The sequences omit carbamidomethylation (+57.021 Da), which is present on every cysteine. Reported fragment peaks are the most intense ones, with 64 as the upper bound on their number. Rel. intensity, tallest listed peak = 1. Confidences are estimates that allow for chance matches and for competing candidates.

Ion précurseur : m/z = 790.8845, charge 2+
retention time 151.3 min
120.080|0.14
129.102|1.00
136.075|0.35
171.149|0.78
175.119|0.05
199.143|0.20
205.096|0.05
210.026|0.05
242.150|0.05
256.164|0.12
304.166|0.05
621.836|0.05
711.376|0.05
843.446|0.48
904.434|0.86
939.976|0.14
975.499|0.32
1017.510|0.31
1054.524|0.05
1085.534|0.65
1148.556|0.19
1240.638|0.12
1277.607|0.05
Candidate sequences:
#1 FGVEMIGANADTIDK [90%]
Mods: none
Calculated mass: 1579.7552 Da
Explained intensity: 44%
Bonds covered: 5 of 14
Protein: Carbamoyl phosphate synthase large chain (carB, Q88DU6)
Protein positions: 111-125
Matched peaks: 120.08: imm(F), 129.10: y1-H2O, 205.10: b2, 242.15: int IGA, 304.17: b3, 904.43: y9, 1017.51: y10, 1148.56: y11, 1277.61: y12

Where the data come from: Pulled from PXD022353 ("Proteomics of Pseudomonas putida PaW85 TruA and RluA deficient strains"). The sample was taken from Pseudomonas putida KT2440. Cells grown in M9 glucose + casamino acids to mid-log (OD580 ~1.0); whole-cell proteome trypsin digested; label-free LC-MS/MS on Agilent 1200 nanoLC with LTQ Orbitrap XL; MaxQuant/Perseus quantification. Conditions of this sample: strain: PaW85 (KT2440 isogenic); material: whole cells; genotype: wild type; medium: M9 glucose + casamino acids; time: mid-log phase. Proteolytic enzyme: trypsin. Recorded on LTQ Orbitrap XL.